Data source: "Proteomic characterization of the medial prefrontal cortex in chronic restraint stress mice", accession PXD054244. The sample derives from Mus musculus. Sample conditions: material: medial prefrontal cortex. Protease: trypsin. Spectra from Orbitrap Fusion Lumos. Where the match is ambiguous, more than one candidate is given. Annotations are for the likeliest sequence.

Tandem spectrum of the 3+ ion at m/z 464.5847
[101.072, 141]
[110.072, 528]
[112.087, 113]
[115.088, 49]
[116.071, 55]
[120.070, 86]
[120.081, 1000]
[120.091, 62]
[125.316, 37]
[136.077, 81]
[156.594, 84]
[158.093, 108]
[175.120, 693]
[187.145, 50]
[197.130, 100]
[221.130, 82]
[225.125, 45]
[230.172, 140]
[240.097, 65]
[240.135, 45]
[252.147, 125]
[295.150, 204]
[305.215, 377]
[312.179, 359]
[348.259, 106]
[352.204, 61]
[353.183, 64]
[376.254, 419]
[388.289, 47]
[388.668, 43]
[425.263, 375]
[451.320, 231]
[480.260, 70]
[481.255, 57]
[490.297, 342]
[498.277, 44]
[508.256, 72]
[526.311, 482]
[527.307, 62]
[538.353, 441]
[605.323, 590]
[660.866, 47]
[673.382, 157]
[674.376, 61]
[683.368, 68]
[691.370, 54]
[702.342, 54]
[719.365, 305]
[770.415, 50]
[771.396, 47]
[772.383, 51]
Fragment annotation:
110.072 → imm. H
112.087 → imm. R-NH3
120.081 → imm. F
156.594 → y2++
158.093 → y1-NH3+
175.120 → y1+
295.150 → y2-NH3+
305.215 → cleaved tag
312.179 → y2+
348.259 → a1+
376.254 → b1+
425.263 → y3+
490.297 → b2+
526.311 → y4+
605.323 → b3+
673.382 → y5+
691.370 → a4+
702.342 → b4-NH3+
719.365 → b4+
Best hit: (tmtpro)-ANDNFTIHR (0.99)
Mods: a TMTpro tag on the N-terminus
Molecular formula: C54[13C]7H95N17[15N]2O18
Bonds covered: 8 of 8
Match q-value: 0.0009
Protein: von Willebrand factor A domain-containing protein 5A (Vwa5a, Q99KC8)
Precursor neutral mass: 1390.732 Da